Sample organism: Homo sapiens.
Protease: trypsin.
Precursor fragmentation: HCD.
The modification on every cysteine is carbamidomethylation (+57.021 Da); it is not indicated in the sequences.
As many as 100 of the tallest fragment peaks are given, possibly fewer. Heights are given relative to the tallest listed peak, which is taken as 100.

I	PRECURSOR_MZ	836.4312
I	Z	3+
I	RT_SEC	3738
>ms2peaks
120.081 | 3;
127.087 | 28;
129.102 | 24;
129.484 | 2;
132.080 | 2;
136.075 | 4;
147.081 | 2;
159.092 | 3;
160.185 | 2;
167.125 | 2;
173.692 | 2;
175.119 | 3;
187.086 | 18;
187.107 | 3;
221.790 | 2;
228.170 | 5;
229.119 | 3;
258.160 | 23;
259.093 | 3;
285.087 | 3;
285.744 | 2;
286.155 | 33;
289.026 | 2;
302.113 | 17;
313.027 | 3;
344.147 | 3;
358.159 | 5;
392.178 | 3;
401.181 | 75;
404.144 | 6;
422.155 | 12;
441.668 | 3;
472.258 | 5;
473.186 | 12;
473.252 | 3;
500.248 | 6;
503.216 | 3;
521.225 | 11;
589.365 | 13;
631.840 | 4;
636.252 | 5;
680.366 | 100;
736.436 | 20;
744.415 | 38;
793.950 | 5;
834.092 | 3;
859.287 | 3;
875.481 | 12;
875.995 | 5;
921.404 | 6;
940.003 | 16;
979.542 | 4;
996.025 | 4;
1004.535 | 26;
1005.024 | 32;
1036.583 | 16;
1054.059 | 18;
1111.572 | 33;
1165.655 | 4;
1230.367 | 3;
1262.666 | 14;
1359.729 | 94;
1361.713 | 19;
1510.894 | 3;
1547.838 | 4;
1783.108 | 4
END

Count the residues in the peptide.
The peptide is 22 residues long.

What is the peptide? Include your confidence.
VWDVEEYVKPPEGGSVFSIITR (almost certain, 99%)

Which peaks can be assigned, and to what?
{"imm F": 120.081, "imm Y": 136.075, "imm W": 159.092, "y1": 175.119, "internal SV": 187.107, "internal VK": 228.170, "internal VE": 229.119, "a2": 258.160, "internal EE": 259.093, "b2": 286.155, "internal WD": 302.113, "internal DVE": 344.147, "internal VEE": 358.159, "b3": 401.181, "internal EEY-H2O": 404.144, "internal EEY": 422.155, "a4": 472.258, "internal DVEE": 473.186, "b4": 500.248, "internal VEEY": 521.225, "y5": 589.365, "y12^2": 631.840, "y13^2": 680.366, "y6": 736.436, "y14^2": 744.415, "y15^2": 793.950, "y16^2": 875.481, "b7": 921.404, "y17^2": 940.003, "y10": 1036.583, "y19^2": 1054.059, "y20^2": 1111.572, "y12": 1262.666, "y13": 1359.729}